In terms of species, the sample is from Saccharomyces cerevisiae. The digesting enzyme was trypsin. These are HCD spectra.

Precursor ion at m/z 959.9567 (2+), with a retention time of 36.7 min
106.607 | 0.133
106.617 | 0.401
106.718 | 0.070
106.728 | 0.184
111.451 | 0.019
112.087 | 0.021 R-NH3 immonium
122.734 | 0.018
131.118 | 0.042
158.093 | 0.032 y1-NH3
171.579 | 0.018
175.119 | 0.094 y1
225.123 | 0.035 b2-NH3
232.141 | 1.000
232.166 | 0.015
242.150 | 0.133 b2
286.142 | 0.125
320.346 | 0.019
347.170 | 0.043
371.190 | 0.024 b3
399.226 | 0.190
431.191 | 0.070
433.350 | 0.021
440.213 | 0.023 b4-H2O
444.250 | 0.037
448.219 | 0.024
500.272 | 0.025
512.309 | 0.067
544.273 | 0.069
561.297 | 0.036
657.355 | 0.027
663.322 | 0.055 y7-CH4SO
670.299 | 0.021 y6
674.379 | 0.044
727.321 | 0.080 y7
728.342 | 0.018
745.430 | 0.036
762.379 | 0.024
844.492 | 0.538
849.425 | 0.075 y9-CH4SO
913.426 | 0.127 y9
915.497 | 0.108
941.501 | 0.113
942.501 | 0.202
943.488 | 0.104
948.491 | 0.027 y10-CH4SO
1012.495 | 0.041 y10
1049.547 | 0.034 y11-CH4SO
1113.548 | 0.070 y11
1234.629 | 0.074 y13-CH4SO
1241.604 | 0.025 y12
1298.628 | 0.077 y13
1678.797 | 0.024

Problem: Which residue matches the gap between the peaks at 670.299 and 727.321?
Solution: Delta = 57.022; match: glycine (G) (residue mass 57.021).

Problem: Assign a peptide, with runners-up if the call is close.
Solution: LQESYGQTVSVGGM[+15.9949]GFSR
P(correct): 0.99

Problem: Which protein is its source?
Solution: Protoporphyrinogen oxidase (HEM14, P40012), residues 502 to 519.